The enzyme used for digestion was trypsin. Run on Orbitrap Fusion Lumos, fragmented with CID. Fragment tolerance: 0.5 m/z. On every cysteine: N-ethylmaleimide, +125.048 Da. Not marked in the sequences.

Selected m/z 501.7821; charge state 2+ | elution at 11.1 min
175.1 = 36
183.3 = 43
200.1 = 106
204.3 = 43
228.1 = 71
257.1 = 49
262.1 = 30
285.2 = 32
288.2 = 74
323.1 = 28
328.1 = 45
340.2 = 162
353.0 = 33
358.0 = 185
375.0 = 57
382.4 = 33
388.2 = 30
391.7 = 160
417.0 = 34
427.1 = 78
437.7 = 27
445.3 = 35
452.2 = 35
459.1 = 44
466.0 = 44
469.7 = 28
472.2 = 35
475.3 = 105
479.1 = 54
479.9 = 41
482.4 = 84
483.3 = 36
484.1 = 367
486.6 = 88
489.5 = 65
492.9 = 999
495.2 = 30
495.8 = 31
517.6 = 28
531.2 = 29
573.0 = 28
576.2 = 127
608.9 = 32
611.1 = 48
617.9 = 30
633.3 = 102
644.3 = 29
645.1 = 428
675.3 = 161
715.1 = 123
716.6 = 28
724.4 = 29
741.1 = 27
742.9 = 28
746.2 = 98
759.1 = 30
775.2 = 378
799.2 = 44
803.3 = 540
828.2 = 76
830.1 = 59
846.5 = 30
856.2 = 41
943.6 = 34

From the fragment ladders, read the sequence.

The precursor is at m/z 501.7821, its charge is 2+, and its neutral mass is 1001.550 Da.

Stepping through the y ions from the C-terminus, beginning from water plus a proton (19.018):
y? 388.2: +369.2 = a gap of unknown composition
y? 475.3: +87.1 = S
y? 576.2: +100.9 = T
y? 675.3: +99.1 = V
y? 746.2: +70.9 = A
y? 803.3: +57.1 = G
Remainder from the last y ion to MH+: 199.3 = a gap consistent with A + K/Q

b series, N-terminal residue first, counted from a proton (1.007):
b2 200.1: +199.1 = a gap consistent with A + K/Q
b3 257.1: +57.0 = G
b4 328.1: +71.0 = A
b5 427.1: +99.0 = V
b? 799.2: +372.1 = maybe W + W
b? 856.2: +57.0 = G
Taking water and the last b ion from MH+ leaves 128.3 = K/Q

From b 799.2, y 388.2 and the neutral mass: 183.8 = a gap consistent with A + L/I, or P + S

These singly charged ions give only part of the sequence: <199.1>GAVTS<183.8>G(K/Q).

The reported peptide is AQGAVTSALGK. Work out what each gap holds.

Gap 199.1 -> AQ (199.096)
Gap 183.8 -> AL (184.121)
Whole peptide: calculated 1001.551 Da, measured 1001.550.

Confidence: 99%
Peak assignments: 388.2 y4 | 475.3 y5 | 576.2 y6 | 675.3 y7 | 746.2 y8 | 803.3 y9 | 200.1 b2 | 257.1 b3 | 328.1 b4 | 427.1 b5 | 799.2 b9 | 856.2 b10 | 492.9 precursor-H2O++